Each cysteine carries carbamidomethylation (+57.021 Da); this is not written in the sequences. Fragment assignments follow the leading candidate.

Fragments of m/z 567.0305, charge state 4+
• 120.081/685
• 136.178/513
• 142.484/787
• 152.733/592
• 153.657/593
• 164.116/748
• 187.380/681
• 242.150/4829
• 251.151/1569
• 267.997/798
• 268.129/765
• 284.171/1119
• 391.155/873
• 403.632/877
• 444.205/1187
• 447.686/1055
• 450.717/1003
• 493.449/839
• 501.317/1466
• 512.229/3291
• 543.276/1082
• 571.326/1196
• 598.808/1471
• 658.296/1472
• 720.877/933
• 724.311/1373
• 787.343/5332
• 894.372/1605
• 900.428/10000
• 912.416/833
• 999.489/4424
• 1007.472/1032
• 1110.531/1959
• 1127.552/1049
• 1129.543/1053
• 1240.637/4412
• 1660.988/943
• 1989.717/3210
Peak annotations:
m/z 242.150: internal-LQ
m/z 251.151: b2
m/z 284.171: y2
m/z 444.205: y3
m/z 447.686: b8-H2O++
m/z 450.717: y7++
m/z 512.229: b4
m/z 543.276: y4
m/z 658.296: y5
m/z 720.877: y12++
m/z 724.311: b6
m/z 787.343: y6
m/z 894.372: b8-H2O
m/z 900.428: y7
m/z 999.489: y8
m/z 1007.472: b9-H2O
m/z 1110.531: y9-NH3
m/z 1127.552: y9
m/z 1240.637: y10
Best match: IHCTPDTSILQVLEDVCHK [99%]
PTMs: only the fixed ones; Theoretical neutral mass: 2264.0929 Da; Error: -0.0 ppm; Share of listed intensity explained: 72%; Cleavages seen: 13 of 18; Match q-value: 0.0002; Protein: Tether containing UBX domain for GLUT4 isoform X1 (LOC113495775, A0A7E5VQQ9); Position in protein: 17-35

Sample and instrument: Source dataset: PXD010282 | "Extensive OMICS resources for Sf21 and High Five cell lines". Species in the dataset: Spodoptera frugiperda and Trichoplusia ni. Experimental condition: strain: High Five; material: cells; extract: tryptic peptides, high pH reversed-phase prefractionated; method: MaxQuant Andromeda peak list, HCD FTMS. Cleavage enzyme: trypsin. Fragment peaks have been charge-reduced to 1+ wherever their charge could be determined.